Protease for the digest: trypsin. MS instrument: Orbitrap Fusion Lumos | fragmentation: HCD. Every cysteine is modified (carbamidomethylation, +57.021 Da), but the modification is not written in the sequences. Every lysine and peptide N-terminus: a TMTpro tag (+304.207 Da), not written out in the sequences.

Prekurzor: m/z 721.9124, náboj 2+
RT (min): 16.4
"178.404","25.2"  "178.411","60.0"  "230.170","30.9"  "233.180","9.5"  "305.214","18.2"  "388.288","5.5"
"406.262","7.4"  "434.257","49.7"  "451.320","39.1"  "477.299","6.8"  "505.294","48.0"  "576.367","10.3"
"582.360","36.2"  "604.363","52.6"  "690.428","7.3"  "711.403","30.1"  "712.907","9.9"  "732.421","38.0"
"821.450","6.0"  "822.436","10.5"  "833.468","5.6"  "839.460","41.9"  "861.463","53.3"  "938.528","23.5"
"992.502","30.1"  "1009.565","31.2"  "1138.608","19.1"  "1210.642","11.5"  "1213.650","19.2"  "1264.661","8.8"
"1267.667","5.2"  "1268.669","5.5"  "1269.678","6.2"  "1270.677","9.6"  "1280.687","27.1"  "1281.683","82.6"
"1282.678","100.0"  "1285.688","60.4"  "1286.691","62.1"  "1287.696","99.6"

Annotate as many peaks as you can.
* 451.320 = y1 +K
* 582.360 = y2 +M
* 711.403 = y3 +E
* 839.460 = y4 +Q
* 938.528 = y5 +V
* 1009.565 = y6 +A
* 434.257 = b1 +E
* 505.294 = b2 +A
* 604.363 = b3 +V
* 732.421 = b4 +Q
* 861.463 = b5 +E
* 992.502 = b6 +M
* 821.450 = y4-H2O
* 822.436 = y4-NH3
* 406.262 = a1
* 477.299 = a2
* 576.367 = a3
* 833.468 = a5
* 712.907 = precursor-H2O 2+
* 305.214 = whole tag

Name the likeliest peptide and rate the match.
EAVQEMK
Est. probability: 99%
Alternative assignments: none in contention

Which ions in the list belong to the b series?
b1, b2, b3, b4, b5 and b6.

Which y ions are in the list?
y1, y2, y3, y4, y5 and y6.

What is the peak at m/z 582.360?
Assignment for m/z 582.360: y2, i.e. the last 2 residues (MK), charge 1+.

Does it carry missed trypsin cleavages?
Count: 0.